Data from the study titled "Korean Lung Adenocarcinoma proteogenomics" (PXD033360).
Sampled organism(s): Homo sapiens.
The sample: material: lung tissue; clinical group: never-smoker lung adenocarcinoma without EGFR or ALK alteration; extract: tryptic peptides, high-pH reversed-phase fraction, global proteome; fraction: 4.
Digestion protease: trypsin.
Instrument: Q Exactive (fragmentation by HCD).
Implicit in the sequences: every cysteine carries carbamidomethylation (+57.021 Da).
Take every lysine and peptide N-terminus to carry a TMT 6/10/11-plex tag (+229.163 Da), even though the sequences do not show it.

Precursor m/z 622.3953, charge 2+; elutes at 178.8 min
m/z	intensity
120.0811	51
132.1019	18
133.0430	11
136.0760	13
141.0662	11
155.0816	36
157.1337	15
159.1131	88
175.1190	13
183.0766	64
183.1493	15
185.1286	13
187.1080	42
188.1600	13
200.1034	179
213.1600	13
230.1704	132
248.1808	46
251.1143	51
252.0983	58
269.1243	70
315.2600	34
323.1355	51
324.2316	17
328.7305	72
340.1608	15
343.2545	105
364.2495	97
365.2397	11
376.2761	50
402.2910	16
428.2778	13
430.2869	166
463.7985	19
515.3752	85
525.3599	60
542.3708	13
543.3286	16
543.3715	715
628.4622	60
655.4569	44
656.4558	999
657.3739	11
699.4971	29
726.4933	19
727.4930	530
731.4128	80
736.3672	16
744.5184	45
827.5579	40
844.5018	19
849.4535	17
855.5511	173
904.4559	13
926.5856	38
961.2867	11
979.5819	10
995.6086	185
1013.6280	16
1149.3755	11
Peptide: LSLLAQASVI 0.99
Modifications: only the fixed ones; Theoretical neutral mass: 1242.7750 Da; Explained intensity: 77%; Backbone bonds with an ion: 9 of 9; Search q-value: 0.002; Protein match: Probable helicase senataxin (SETX, Q7Z333); Location: 965-974; Protein's organism: Homo sapiens; Cleavage: one end was not made by the enzyme
Peak identities: y1 +I (132.10), b1 +L (343.25), b2 +S (430.29), b3 +L (543.37), b4 +L (656.46), b5 +A (727.49), b6 +Q (855.55), b7 +A (926.59), b8 +S (1013.63), y2-H2O (213.16), b3-H2O (525.36), b8-H2O (995.61), a1 (315.26), a2 (402.29), a3 (515.38), a4 (628.46), a5 (699.50), a6 (827.56), int(LA-CO) (157.13), int(SV-CO) (159.11), int(LA) (185.13), int(SV) (187.11), int(AQ) (200.10), cleaved tag (230.17)